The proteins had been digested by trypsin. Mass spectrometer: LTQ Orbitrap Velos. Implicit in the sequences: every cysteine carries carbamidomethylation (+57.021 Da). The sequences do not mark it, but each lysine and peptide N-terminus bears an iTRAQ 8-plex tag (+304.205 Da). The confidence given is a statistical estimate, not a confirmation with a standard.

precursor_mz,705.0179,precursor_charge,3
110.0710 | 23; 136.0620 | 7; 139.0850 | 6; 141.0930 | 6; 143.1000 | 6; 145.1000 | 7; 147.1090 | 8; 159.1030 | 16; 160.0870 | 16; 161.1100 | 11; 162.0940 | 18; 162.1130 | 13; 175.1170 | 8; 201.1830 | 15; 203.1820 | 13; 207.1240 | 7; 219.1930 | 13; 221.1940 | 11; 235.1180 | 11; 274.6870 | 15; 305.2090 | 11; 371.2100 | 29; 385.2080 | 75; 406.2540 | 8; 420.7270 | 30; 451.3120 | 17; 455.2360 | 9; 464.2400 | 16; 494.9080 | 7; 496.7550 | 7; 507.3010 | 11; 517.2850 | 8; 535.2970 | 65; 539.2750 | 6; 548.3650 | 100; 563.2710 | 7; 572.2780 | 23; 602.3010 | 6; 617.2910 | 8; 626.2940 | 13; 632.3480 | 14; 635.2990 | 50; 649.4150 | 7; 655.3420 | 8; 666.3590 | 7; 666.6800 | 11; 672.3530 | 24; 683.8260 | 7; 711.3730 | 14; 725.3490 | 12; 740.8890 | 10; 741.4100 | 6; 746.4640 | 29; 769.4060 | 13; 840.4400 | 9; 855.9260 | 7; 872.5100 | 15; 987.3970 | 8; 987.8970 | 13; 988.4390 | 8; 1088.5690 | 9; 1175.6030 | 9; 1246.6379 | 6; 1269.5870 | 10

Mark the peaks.
451.3120  y1
548.3650  y2
274.6870  y2++
649.4150  y3
746.4640  y4
406.2540  b1
535.2970  b2
632.3480  b3
769.4060  b4
385.2080  b4++
840.4400  b5
420.7270  b5++
464.2400  b6++
572.2780  b8++
872.5100  y6-H3PO4
1088.5690  y8-H3PO4
1175.6030  y9-H3PO4
1246.6379  y10-H3PO4
740.8890  y12-H3PO4++
517.2850  b2-H2O
455.2360  b6-H2O++
563.2710  b8-H2O++
1269.5870  b10-H3PO4
635.2990  b10-H3PO4++
683.8260  b11-H3PO4++
507.3010  a2
741.4100  a4
672.3530  precursor-H3PO4+++
207.1240  int PH-CO
235.1180  int PH
110.0710  Imm-H
305.2090  cleaved tag

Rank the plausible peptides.
1. TEPHASTDGS(ph)PTPK - confident

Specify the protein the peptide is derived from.
Uncharacterized protein (PHATRDRAFT_44332, B7FTR2), residues 87 to 100.

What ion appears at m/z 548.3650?
That's y2 at m/z 548.3650, in other words the last 2 residues (PK), charge 1+.

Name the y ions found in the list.
y1, y2, y3 and y4.

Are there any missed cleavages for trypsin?
None were missed.